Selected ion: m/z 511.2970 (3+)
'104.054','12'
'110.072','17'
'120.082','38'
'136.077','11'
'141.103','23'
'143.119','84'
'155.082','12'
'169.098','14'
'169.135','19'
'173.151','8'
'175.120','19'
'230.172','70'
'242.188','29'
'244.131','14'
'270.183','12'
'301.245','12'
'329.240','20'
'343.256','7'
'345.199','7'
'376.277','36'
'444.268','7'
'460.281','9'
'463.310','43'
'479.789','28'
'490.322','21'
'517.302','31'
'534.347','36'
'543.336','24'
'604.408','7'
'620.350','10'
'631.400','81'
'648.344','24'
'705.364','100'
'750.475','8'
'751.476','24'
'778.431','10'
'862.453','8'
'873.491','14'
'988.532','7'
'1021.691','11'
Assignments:
y(1) 376.28
y(2) 463.31
y(3) 534.35
y(4) 631.40
b(1) 329.24
b(2) 460.28
b(3) 517.30
b(4) 648.34
b(5) 705.36
a(1) 301.25
a(4) 620.35
internal-PA-CO 141.10
internal-GP 155.08
internal-PA 169.10
Imm-M 104.05
whole tag 230.17
Assignment: [TMT6plex]-VMGMGPVPASK[TMT6plex]
P(correct): 99%
Other candidates: none found
Modifications: a TMT 6/10/11-plex tag on the N-terminus and a TMT 6/10/11-plex tag on K11
Chemical formula: C62[13C]8H120N14[15N]2O17S2
Precursor mass error: +1.6 ppm
Intensity explained: 55%
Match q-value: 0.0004
Taxon: Cupriavidus necator
Order not shown by the fragments: P6-V7

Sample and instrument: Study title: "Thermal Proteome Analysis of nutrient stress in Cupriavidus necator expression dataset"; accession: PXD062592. organism=Cupriavidus necator H16. Recorded for this sample: strain: H16; material: cells. Digestion protease: trypsin. Mass spectrometer: Q Exactive. Fragment m/z values are singly charged equivalents where a charge could be assigned, and as recorded otherwise.